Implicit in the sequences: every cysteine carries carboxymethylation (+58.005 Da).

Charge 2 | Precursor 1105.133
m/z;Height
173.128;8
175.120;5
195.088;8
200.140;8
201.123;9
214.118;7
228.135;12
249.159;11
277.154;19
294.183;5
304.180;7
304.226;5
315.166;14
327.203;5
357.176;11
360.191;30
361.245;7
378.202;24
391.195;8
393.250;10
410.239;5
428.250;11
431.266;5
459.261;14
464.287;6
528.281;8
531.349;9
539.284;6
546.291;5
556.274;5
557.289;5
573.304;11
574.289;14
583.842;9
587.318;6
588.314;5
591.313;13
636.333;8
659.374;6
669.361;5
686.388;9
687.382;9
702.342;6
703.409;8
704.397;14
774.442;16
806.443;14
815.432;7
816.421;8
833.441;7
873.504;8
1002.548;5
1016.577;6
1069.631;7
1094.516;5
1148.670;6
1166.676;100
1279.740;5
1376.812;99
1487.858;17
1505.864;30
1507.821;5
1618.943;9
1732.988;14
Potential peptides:
* YLTVNIEPLPPVVAGDAVTLK, 99%
Explained intensity: 80% | Precursor neutral mass: 2208.251 Da | Peptide ends: one end was not made by the enzyme
Fragment matches: int(TV-CO) = 173.128; int(NI-CO) = 200.140; int(TV) = 201.123; int(VN) = 214.118; int(NI) = 228.135; a2 = 249.159; b2 = 277.154; int(PPV) = 294.183; int(TVN) = 315.166; int(VNI) = 327.203; int(NIE) = 357.176; b3-H2O = 360.191; y3 = 361.245; b3 = 378.202; int(PPVV) = 393.250; int(LTVN) = 428.250; b4-H2O = 459.261; int(PPVVA) = 464.287; y5 = 531.349; int(PVVAGD) = 539.284; b5-H2O = 573.304; b5-NH3 = 574.289; y12++ = 583.842; b5 = 591.313; b6-H2O = 686.388; b6 = 704.397; y8 = 774.442; b7-H2O = 815.432; b7-NH3 = 816.421; b7 = 833.441; y9 = 873.504; y11 = 1069.631; y12-H2O = 1148.670; y12 = 1166.676; y14 = 1376.812; y15-H2O = 1487.858; y15 = 1505.864; y16 = 1618.943; y17 = 1732.988

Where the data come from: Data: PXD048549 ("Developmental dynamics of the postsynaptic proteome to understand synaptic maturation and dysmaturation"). The study covers Callithrix jacchus and Mus musculus. Sample details: health: normal; time: adult; extract: postsynaptic density fraction. Protein cleavage by trypsin. Fragmentation: HCD; instrument: Q Exactive HF-X.